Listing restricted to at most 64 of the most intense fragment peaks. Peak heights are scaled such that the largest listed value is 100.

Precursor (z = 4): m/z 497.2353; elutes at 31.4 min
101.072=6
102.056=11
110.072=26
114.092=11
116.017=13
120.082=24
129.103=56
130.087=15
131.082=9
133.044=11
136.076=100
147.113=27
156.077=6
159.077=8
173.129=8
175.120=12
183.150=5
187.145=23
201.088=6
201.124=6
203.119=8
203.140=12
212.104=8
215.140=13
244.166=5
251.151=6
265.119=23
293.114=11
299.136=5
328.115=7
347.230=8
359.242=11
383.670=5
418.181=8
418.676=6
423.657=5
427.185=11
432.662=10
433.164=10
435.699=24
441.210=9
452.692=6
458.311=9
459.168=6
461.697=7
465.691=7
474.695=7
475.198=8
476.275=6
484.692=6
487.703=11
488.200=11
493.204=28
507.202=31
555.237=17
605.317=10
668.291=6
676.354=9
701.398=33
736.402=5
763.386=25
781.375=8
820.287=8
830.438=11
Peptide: KC(cam)EHPNSC(cam)PLSAEESIK
Confidence: confident, 99%
Mods: carbamidomethylation on C2 and carbamidomethylation on C8
Elemental formula: C81H132N24O30S2
Mass error: +7.0 ppm
Taxon: Equus caballus
Observed mass: 1984.912 Da
Order not fixed by the main ion series: K1-E3, P5-N6, P9-L10, S15-I16
Peak annotations:
102.056 imm. E
110.072 imm. H
129.103 y1-H2O
130.087 y1-NH3
133.044 imm. C(cam)
147.113 y1
299.136 internal PNS
347.230 y3
383.670 b6++
418.181 b3
418.676 b7-NH3++
427.185 b7++
459.168 internal PNSC(cam)
476.275 y4
507.202 b8++
555.237 b4
605.317 y5
676.354 y6
763.386 y7

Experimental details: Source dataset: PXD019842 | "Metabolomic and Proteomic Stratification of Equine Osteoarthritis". Material from Equus caballus was analysed. Conditions of this sample: material: synovial fluid; extract: ProteoMiner depleted. Proteins were digested with trypsin. Run on Q Exactive.